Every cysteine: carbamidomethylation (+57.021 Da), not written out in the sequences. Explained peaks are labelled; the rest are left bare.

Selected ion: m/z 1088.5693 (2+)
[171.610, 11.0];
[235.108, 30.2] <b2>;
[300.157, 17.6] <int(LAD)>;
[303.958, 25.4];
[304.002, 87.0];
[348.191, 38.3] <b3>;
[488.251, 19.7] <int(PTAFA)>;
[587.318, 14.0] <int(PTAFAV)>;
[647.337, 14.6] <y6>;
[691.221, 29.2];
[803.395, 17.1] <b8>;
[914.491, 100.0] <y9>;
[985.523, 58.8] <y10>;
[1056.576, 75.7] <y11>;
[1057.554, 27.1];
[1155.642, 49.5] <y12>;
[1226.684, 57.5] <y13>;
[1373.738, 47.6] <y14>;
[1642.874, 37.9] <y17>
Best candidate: AYLADPTAFAVAAPVAAATEQK
Confidence: very likely
Modifications: none | Calculated monoisotopic mass: 2175.1212 Da | Organism: Danio rerio | Neutral mass: 2175.124 Da | Residues whose order the peaks leave open: A1-Y2, A4-D5, P6-A8, P14-A16, A17-K22

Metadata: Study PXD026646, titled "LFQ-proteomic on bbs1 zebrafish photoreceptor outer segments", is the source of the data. Organism(s): Danio rerio. Sample conditions: material: photoreceptor outer segments (retina); genotype: wild type sibling; time: adult, 5 months; extract: sucrose gradient enriched outer segments. The digestion used trypsin. Recorded with HCD fragmentation (instrument: Q Exactive HF).